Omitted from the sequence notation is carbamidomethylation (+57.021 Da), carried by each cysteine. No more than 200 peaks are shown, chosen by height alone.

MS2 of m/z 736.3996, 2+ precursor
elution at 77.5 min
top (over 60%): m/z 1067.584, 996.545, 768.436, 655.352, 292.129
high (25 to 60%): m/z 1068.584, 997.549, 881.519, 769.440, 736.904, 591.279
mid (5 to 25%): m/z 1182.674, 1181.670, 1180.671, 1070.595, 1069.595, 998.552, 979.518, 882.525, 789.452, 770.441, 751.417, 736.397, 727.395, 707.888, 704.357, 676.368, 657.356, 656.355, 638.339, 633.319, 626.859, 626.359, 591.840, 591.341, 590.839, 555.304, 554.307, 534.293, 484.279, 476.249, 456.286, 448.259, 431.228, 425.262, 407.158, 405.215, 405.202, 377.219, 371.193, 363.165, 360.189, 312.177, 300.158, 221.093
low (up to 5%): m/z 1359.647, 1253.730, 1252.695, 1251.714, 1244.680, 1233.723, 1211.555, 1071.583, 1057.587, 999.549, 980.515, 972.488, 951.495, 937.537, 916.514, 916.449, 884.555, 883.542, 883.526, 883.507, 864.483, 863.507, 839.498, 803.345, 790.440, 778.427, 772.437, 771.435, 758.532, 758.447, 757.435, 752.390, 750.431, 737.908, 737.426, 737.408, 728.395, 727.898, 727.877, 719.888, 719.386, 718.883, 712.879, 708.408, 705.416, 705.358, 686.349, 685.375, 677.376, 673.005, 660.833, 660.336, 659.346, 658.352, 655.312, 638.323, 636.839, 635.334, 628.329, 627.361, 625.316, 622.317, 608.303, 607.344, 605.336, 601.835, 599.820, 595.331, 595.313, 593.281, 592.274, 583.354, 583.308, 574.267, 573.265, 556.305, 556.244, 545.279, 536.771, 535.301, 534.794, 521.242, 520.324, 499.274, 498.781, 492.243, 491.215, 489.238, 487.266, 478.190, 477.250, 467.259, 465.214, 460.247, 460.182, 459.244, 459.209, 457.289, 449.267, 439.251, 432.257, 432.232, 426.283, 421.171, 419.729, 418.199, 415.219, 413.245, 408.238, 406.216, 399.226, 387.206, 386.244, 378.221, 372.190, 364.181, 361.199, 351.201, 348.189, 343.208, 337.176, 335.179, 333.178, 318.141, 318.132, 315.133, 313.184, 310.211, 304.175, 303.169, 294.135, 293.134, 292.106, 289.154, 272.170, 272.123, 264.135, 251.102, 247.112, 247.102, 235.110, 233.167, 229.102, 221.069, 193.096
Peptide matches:
1) GYALADILTELHR: 0.99
Mods: none; Mass error: +1.1 ppm; Observed mass: 1470.785 Da; Stretches of unproven order: H12-R13
Labelled peaks: 193.096 (a2), 221.093 (b2), 235.110 (YA internal), 264.135 (a3), 292.129 (b3), 293.134 (b3 iso1), 300.158 (LAD internal), 312.177 (y2), 348.189 (YAL internal), 371.193 (ALAD internal), 377.219 (a4), 378.221 (a4 iso1), 387.206 (b4-H2O), 405.215 (b4), 406.216 (b4 iso1), 408.238 (y3-NH3), 425.262 (y3), 432.257 (y7-H2O^2), 448.259 (a5), 476.249 (b5), 477.250 (b5 iso1), 498.781 (y8^2), 534.293 (y9^2), 534.794 (y9^2 iso1), 554.307 (y4), 573.265 (b6-H2O), 590.839 (y10^2), 591.279 (b6), 591.341 (y10^2 iso1), 591.840 (y10^2 iso2), 626.359 (y11^2), 626.859 (y11^2 iso1), 627.361 (y11^2 iso2), 638.323 (y5-NH3), 655.352 (y5), 656.355 (y5 iso1), 657.356 (y5 iso2), 676.368 (a7), 677.376 (a7 iso1), 686.349 (b7-H2O), 704.357 (b7), 705.358 (b7 iso1), 707.888 (y12^2), 727.395 (precursor-H2O^2), 727.877 (precursor-NH3^2), 727.898 (precursor-H2O^2 iso1), 728.395 (precursor-H2O^2 iso2), 736.397 (precursor^2), 736.904 (precursor^2 iso1), 737.408 (precursor^2 iso2), 737.908 (precursor^2 iso3), 750.431 (y6-H2O), 751.417 (y6-NH3), 768.436 (y6), 769.440 (y6 iso1), 770.441 (y6 iso2), 863.507 (y7-H2O), 864.483 (y7-NH3), 881.519 (y7), 882.525 (y7 iso1), 883.526 (y7 iso2), 979.518 (y8-NH3), 980.515 (y8-NH3 iso1), 996.545 (y8), 997.549 (y8 iso1), 998.552 (y8 iso2), 999.549 (y8 iso3), 1067.584 (y9), 1068.584 (y9 iso1), 1069.595 (y9 iso2), 1070.595 (y9 iso3), 1180.671 (y10), 1181.670 (y10 iso1), 1182.674 (y10 iso2), 1251.714 (y11)

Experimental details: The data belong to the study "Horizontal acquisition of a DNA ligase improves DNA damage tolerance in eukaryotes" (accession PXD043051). The sample analysed here came from Adineta vaga. Experimental condition: material: whole animal soluble protein extract. Proteins were digested with trypsin. Data were collected on timsTOF Pro.